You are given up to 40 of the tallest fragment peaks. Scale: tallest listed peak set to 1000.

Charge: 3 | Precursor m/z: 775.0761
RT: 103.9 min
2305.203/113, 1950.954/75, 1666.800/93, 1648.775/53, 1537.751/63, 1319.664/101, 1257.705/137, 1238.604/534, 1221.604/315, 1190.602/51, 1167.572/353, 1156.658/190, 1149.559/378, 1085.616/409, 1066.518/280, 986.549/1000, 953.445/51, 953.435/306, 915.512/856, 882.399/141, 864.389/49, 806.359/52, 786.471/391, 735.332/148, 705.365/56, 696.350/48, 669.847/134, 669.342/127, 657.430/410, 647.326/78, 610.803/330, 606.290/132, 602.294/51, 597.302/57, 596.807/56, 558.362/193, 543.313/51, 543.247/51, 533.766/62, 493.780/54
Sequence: SKDQFEFALTAVAEEVNAILK (99%)
PTMs: none
Calculated monoisotopic mass: 2322.2107 Da
Intensity explained: 88%
Organism: Homo sapiens
Order taken from the database: S1-F5, N17-A18, I19-K21
Labelled peaks: {"y(5)": 558.362, "y(6)": 657.430, "y(7)": 786.471, "y(8)": 915.512, "y(9)": 986.549, "y(9)^2": 493.780, "y(10)": 1085.616, "y(10)^2": 543.313, "y(11)": 1156.658, "y(12)": 1257.705, "b(5)": 606.290, "b(6)": 735.332, "b(7)": 882.399, "b(8)": 953.435, "b(9)": 1066.518, "b(9)^2": 533.766, "b(10)": 1167.572, "b(11)": 1238.604, "b(12)^2": 669.342, "b(14)": 1537.751, "b(15)": 1666.800, "b(18)": 1950.954, "b(7)-H2O": 864.389, "b(10)-H2O": 1149.559, "b(11)-H2O^2": 610.803, "b(12)-H2O": 1319.664, "b(13)-NH3^2": 696.350, "b(15)-H2O": 1648.775, "b(12)^2 isotope": 669.847}

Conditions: Organism of origin: Homo sapiens. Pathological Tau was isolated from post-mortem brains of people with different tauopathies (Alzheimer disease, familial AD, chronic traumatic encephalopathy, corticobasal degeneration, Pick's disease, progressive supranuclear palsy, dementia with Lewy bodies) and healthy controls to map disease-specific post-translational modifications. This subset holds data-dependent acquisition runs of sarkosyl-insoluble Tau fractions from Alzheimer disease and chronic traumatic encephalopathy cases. Experimental condition: material: cerebral cortex; clinical group: chronic traumatic encephalopathy; extract: sarkosyl-insoluble fraction. The digesting enzyme was trypsin. Instrument: timsTOF Pro.